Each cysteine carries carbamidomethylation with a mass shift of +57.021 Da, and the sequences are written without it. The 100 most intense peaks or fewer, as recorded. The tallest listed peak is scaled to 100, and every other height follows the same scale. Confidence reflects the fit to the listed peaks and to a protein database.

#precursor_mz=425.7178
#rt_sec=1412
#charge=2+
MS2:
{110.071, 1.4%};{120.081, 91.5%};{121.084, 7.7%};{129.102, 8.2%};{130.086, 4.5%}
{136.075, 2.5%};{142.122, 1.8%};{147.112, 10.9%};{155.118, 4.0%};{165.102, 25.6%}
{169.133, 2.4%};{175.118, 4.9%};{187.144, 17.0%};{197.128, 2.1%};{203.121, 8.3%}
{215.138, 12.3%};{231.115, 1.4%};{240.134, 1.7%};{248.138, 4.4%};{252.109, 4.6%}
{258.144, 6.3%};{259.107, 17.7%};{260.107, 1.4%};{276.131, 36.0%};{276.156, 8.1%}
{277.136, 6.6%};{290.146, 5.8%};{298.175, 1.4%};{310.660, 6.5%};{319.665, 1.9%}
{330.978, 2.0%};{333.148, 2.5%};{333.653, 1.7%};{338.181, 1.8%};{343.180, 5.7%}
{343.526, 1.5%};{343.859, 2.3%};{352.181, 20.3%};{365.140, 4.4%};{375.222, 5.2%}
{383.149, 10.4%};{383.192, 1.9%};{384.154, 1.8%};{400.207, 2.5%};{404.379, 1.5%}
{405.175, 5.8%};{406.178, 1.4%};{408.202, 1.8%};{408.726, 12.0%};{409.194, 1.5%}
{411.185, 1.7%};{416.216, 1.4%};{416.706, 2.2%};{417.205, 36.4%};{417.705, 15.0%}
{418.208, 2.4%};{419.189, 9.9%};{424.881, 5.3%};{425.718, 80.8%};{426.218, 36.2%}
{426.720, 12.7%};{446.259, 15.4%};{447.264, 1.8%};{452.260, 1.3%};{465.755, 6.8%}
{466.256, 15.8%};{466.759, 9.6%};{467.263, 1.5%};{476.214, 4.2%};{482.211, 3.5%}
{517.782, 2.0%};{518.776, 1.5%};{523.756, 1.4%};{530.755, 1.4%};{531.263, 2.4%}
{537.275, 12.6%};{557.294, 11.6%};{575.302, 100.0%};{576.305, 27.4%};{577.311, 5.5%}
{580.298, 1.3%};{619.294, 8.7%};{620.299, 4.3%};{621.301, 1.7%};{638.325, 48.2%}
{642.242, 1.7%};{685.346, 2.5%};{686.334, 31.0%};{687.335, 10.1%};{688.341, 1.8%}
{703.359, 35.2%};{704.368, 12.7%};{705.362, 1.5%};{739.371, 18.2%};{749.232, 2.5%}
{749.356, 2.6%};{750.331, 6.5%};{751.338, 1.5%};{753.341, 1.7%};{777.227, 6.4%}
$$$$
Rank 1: FQEAVEK
Probability: 99%
Not ruled out: -
Calculated monoisotopic mass: 849.4232 Da; Precursor mass error: -2.6 ppm; Bonds covered: 6 of 6; From protein: Endoplasmic reticulum mannosyl-oligosaccharide 1,2-alpha-mannosidase (MAN1B1, Q9UKM7); Measured neutral mass: 849.421 Da
Peak labels: 120.081 [F immonium]; 121.084 [F immonium isotope]; 129.102 [y1-H2O]; 130.086 [y1-NH3]; 147.112 [y1]; 248.138 [a2]; 258.144 [y2-H2O]; 259.107 [b2-NH3]; 276.131 [b2]; 276.156 [y2]; 277.136 [b2 isotope]; 343.180 [y6-H2O^2+]; 352.181 [y6^2+]; 375.222 [y3]; 405.175 [b3]; 406.178 [b3 isotope]; 417.205 [parent-NH3^2+]; 417.705 [parent-NH3^2+ isotope]; 418.208 [parent-NH3^2+ 2nd isotope]; 425.718 [parent^2+]; 426.218 [parent^2+ isotope]; 426.720 [parent^2+ 2nd isotope]; 446.259 [y4]; 447.264 [y4 isotope]; 476.214 [b4]; 557.294 [y5-H2O]; 575.302 [y5]; 576.305 [y5 isotope]; 577.311 [y5 2nd isotope]; 685.346 [y6-H2O]; 686.334 [y6-NH3]; 687.335 [y6-NH3 isotope]; 688.341 [y6-NH3 2nd isotope]; 703.359 [y6]; 704.368 [y6 isotope]

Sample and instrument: Derived from Homo sapiens. The proteins had been digested by trypsin. Fragmentation used: HCD.